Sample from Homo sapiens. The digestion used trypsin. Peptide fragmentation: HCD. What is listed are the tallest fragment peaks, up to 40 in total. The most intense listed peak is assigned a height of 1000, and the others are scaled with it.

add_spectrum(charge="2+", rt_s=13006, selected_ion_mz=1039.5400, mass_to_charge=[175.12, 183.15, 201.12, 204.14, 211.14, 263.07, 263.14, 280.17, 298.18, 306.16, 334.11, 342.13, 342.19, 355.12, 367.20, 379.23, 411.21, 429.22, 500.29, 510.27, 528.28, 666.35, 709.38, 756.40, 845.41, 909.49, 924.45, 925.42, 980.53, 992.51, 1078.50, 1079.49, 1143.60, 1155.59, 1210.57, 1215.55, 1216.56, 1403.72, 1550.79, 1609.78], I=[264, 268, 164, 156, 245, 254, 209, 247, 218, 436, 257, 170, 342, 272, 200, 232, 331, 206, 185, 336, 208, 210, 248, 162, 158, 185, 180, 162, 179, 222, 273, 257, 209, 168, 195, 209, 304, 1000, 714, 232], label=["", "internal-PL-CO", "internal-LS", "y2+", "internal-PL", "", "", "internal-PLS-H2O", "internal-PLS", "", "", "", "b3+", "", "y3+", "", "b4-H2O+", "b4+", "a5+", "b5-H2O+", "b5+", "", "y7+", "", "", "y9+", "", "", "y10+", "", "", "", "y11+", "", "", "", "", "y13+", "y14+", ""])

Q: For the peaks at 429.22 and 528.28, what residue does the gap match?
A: The observed gap, 99.06, agrees with the residue mass of valine (V), 99.07.

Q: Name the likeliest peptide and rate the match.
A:
* MPLSVFPYYASLGTALYGK (0.99)

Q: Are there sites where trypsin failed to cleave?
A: Count: 0.